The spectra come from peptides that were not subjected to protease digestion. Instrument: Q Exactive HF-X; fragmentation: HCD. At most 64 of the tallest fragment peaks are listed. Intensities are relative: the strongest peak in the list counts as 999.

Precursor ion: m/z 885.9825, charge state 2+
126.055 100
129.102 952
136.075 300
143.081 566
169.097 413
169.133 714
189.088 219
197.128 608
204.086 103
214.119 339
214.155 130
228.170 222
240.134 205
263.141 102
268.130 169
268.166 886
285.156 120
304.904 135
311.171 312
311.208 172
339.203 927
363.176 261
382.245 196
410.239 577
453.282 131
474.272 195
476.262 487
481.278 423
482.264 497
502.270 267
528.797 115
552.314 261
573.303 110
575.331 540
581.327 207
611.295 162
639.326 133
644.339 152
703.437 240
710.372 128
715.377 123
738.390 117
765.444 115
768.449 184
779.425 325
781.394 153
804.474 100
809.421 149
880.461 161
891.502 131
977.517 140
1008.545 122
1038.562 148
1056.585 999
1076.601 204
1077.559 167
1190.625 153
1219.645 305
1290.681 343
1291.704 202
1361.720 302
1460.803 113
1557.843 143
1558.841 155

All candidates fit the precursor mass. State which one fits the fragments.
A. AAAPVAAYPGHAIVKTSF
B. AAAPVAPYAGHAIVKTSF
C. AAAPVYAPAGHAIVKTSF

AAAPVAAYPGHAIVKTSF, candidate A. The matched b and y ions number 20 for A, 15 for B and 15 for C.

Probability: 0.99
Fragment ions: 136.075: Y immonium; 143.081: b2+; 214.119: b3+; 240.134: internal AAP; 268.166: internal APV; 311.171: b4+; 339.203: internal AAPV; 363.176: internal PGHA; 382.245: a5+; 410.239: b5+; 453.282: a6+; 476.262: internal PGHAI; 481.278: b6+; 482.264: y4+; 528.797: y10++; 552.314: b7+; 575.331: internal PGHAIV; 581.327: y5+; 715.377: b8+; 765.444: y7+; 779.425: y15++; 1038.562: y10-H2O+; 1056.585: y10+; 1077.559: b12+; 1190.625: b13+; 1219.645: y11+; 1290.681: y12+; 1361.720: y13+; 1460.803: y14+; 1557.843: y15+; 1558.841: y15+ iso1